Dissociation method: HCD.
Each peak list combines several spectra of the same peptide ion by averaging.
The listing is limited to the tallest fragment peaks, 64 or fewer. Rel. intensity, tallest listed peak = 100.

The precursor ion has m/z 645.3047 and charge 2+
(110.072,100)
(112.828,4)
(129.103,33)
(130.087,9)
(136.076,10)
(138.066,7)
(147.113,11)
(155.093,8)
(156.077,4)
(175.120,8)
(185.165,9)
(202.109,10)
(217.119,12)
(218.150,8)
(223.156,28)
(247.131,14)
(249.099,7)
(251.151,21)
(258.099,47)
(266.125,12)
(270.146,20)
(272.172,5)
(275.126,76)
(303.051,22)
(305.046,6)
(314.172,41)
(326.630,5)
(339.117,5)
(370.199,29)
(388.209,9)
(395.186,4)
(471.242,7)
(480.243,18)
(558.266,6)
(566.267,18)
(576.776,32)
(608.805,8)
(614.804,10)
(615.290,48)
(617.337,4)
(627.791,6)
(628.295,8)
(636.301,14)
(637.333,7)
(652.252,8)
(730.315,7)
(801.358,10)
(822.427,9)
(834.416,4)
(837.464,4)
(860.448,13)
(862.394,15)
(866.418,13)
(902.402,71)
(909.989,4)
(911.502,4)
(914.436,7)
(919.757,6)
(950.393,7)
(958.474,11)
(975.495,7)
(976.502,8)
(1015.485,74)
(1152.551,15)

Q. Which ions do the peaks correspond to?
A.
110.072 imm(H)
136.076 imm(Y)
223.156 int HI-28
247.131 a2
251.151 int HI
275.126 b2
370.199 b3-18
388.209 b3
471.242 b4-18
558.266 y4
576.776 y10^2+
615.290 y5
636.301 parent-18^2+
730.315 y6
801.358 y7
902.402 y8
1015.485 y9
1152.551 y10

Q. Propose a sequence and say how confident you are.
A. HHITADGYYRG (confidence 99%)

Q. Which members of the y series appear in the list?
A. y4, y5, y6, y7, y8, y9 and y10.

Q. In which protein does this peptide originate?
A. Large ribosomal subunit protein bL32 (rpmF, P0A7N4), residues 41 to 51.

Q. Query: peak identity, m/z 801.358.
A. The peak at m/z 801.358 is the ion y7, which here means the last 7 residues (ADGYYRG), charge 1+.